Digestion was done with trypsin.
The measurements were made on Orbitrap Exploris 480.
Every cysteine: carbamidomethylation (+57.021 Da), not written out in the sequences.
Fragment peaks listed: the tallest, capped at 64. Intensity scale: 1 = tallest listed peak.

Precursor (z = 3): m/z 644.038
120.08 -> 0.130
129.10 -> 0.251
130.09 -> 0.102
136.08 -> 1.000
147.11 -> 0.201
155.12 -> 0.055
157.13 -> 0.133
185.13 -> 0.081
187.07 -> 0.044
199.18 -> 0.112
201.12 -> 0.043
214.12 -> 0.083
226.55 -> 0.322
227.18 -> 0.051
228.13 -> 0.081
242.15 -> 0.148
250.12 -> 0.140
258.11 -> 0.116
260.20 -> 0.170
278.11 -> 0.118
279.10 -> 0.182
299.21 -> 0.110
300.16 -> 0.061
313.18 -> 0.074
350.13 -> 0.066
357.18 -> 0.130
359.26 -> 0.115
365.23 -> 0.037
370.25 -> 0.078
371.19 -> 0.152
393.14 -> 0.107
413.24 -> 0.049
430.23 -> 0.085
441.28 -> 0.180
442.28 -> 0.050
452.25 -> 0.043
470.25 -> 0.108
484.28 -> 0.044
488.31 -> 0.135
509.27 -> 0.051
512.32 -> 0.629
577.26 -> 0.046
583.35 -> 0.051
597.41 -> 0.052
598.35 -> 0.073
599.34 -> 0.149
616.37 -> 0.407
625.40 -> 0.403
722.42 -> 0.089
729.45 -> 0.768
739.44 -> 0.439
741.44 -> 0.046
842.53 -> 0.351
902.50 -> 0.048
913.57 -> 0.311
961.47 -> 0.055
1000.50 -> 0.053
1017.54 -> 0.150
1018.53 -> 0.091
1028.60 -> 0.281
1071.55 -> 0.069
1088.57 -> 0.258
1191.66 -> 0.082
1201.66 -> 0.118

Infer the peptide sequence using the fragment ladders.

In neutral form, the 3+ precursor at m/z 644.038 has a mass of 1929.092 Da.

y ions read from the C-terminal end; the starting point is water plus a proton (19.018):
y1 147.11: +128.09 = K
y2 260.20: +113.09 = L/I
y3 359.26: +99.06 = V
y4 488.31: +129.05 = E
y5 616.37: +128.06 = Q
y6 729.45: +113.08 = L/I
y7 842.53: +113.08 = L/I
y8 913.57: +71.04 = A
y9 1028.60: +115.03 = D
y10 1191.66: +163.06 = Y
End of the y ladder to MH+: 738.44 = an unassigned stretch

b series read N-terminus first; origin at a proton (1.007):
b(n) 299.21: +298.20 = an unassigned stretch
b(n) 441.28: +142.07 = a mass that would fit A + A
b(n) 512.32: +71.04 = A
b(n) 625.40: +113.08 = L/I
b(n) 739.44: +114.04 = N
b(n) 902.50: +163.06 = Y
b(n) 1017.54: +115.04 = D
b(n) 1088.57: +71.03 = A
b(n) 1201.66: +113.09 = L/I

So far the sequence reads (298.20 Da)(142.07 Da)ALNYDALLQEVLK, with masses in place of the unread parts. L stands for leucine or isoleucine, which have the same mass.

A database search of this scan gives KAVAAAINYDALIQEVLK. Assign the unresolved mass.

298.20 = KAV (calculated 298.200)
142.07 = AA (calculated 142.074)
The peptide's calculated mass is 1929.094 Da.

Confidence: 0.99
Fragment matches: 147.11 (y1), 260.20 (y2), 359.26 (y3), 488.31 (y4), 616.37 (y5), 729.45 (y6), 365.23 (y6(2+)), 842.53 (y7), 913.57 (y8), 1028.60 (y9), 1191.66 (y10), 299.21 (b3), 441.28 (b5), 512.32 (b6), 625.40 (b7), 739.44 (b8), 902.50 (b9), 1017.54 (b10), 509.27 (b10(2+)), 1088.57 (b11), 1201.66 (b12), 129.10 (y1-H2O), 130.09 (y1-NH3), 598.35 (y5-H2O), 599.34 (y5-NH3), 722.42 (b8-NH3), 1000.50 (b10-NH3), 1071.55 (b11-NH3), 597.41 (a7), 157.13 (internal AI-CO), 185.13 (internal AI), 187.07 (internal DA), 199.18 (internal LI-CO), 214.12 (internal AAA), 227.18 (internal LI), 228.13 (internal IN), 242.15 (internal IQ), 250.12 (internal NY-CO), 258.11 (internal QE), 278.11 (internal NY), 279.10 (internal YD), 300.16 (internal DAL), 313.18 (internal AVAA), 350.13 (internal YDA), 357.18 (internal QEV), 371.19 (internal IQE), 393.14 (internal NYD), 484.28 (internal LIQE), 136.08 (imm(Y))